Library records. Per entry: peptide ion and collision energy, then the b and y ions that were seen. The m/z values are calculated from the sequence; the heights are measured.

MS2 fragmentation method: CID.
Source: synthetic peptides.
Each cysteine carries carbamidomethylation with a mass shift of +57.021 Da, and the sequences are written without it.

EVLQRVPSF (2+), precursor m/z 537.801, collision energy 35
166.086[30] = y1+
229.118[50] = b2+
253.118[40] = y2+
342.202[30] = b3+
350.171[999] = y3+
363.219[20] = b6++
367.203[30] = y6++
411.745[70] = b7++
423.745[330] = y7++
449.239[130] = y4+
455.261[90] = b8++
470.261[90] = b4+
473.279[40] = y8++
605.341[230] = y5+
626.362[80] = b5+
725.430[789] = b6+
733.399[180] = y6+
846.483[220] = y7+
909.515[20] = b8+
945.552[20] = y8+

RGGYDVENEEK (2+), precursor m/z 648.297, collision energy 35
276.155[180] = y2+
389.180[10] = b7++
405.198[20] = y3+
434.215[40] = b4+
510.723[90] = b9++
519.241[260] = y4+
549.242[999] = b5+
575.244[20] = b10++
747.352[440] = y6+
777.353[579] = b7+
862.379[20] = y7+
891.396[240] = b8+
1020.438[759] = b9+
1082.464[10] = y9+
1139.485[40] = y10+
1149.481[450] = b10+

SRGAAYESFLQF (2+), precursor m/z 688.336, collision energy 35
244.140[30] = b2+
294.145[100] = y2+
301.162[10] = b3+
372.199[20] = b4+
407.229[60] = y3+
443.236[50] = b5+
485.225[80] = b9++
541.767[330] = b10++
554.297[60] = y4+
605.796[999] = b11++
606.299[739] = b6+
641.329[110] = y5+
644.820[90] = y11++
735.342[170] = b7+
770.372[70] = y6+
822.374[80] = b8+
933.435[60] = y7+
969.442[230] = b9+
1004.472[20] = y8+
1082.526[450] = b10+
1132.531[160] = y10+
1210.585[60] = b11+

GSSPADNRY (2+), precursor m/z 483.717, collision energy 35
182.081[58] = y1+
232.093[38] = b3+
284.130[19] = y4++
319.648[19] = y5++
329.146[19] = b4+
338.182[58] = y2+
368.175[999] = y6++
393.180[192] = b8++
400.183[58] = b5+
411.691[461] = y7++
452.225[692] = y3+
455.207[115] = y8++
515.210[58] = b6+
567.252[58] = y4+
629.253[19] = b7+
638.289[58] = y5+
735.342[269] = y6+
785.354[38] = b8+
822.374[19] = y7+

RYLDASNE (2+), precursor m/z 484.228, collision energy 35
148.060[208] = y1+
262.103[333] = y2+
310.164[83] = b5++
320.172[42] = b2+
349.135[291] = y3+
353.680[333] = b6++
410.701[291] = b7++
420.173[83] = y4+
433.256[333] = b3+
535.199[125] = y5+
548.283[250] = b4+
619.320[874] = b5+
706.352[999] = b6+
820.395[791] = b7+

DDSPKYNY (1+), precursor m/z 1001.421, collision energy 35
415.146[10] = b4+
459.187[30] = y3+
543.241[100] = b5+
587.282[150] = y4+
684.335[999] = y5+
706.304[629] = b6+
771.367[839] = y6+
820.347[390] = b7+
886.394[380] = y7+

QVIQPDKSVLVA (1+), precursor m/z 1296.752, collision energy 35
469.277[30] = b4+
616.403[50] = y6+
681.357[30] = b6+
809.452[60] = b7+
828.483[240] = y8+
896.484[80] = b8+
956.541[20] = y9+
995.552[360] = b9+
1108.636[350] = b10+
1207.704[999] = b11+